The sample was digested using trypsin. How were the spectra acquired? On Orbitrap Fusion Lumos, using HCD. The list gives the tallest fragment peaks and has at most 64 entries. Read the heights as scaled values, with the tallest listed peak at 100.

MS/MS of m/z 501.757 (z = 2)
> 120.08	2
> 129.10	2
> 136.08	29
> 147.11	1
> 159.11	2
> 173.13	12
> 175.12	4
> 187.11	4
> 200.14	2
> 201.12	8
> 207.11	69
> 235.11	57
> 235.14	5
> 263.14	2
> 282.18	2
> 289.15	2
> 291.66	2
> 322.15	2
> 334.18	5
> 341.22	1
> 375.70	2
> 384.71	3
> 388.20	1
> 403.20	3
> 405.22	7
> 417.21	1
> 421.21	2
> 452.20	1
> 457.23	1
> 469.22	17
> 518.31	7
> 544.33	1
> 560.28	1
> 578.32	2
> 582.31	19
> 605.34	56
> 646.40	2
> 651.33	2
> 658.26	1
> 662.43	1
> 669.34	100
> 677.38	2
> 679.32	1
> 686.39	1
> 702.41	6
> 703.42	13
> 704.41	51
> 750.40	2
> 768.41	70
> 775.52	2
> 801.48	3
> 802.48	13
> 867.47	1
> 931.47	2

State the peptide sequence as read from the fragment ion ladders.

Precursor neutral mass is 1001.499 Da (m/z 501.757, charge state 2+).

y series, C-terminal residue first, counted from water plus a proton (19.018):
y1 175.12: +156.10 = R
y2 322.15: +147.03 = M(+15.99)
y3 469.22: +147.07 = F
y4 582.31: +113.09 = L/I
y5 669.34: +87.03 = S
y6 768.41: +99.07 = V
y7 931.47: +163.06 = Y
Gap between the last y ion and the whole peptide (MH+): 71.04 = A

Starting from a proton (1.007), the b series reads from the N-terminus:
b2 235.11: +234.10 = possibly A + Y, or F + S, or H + P
b3 334.18: +99.07 = V
b4 421.21: +87.03 = S

Result: AYVSLFM(+15.99)R, 1001.500 Da (calculated). The ladders do not distinguish L from I.

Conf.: 99%
Annotated peaks: F immonium 120.08 | Y immonium 136.08 | internal VS-CO 159.11 | internal SL-CO 173.13 | y1 175.12 | internal VS 187.11 | internal SL 201.12 | a2 207.11 | b2 235.11 | internal YV-CO 235.14 | internal YV 263.14 | y4(2+) 291.66 | y2 322.15 | b3 334.18 | y6-H2O(2+) 375.70 | y6(2+) 384.71 | b4-H2O 403.20 | y3-CH4SO 405.22 | b4 421.21 | y3-NH3 452.20 | y7-H2O(2+) 457.23 | y3 469.22 | y4-CH4SO 518.31 | y4 582.31 | y5-CH4SO 605.34 | y5-H2O 651.33 | y5 669.34 | y6-CH4SO 704.41 | y6-H2O 750.40 | y6 768.41 | y7-CH4SO 867.47 | y7 931.47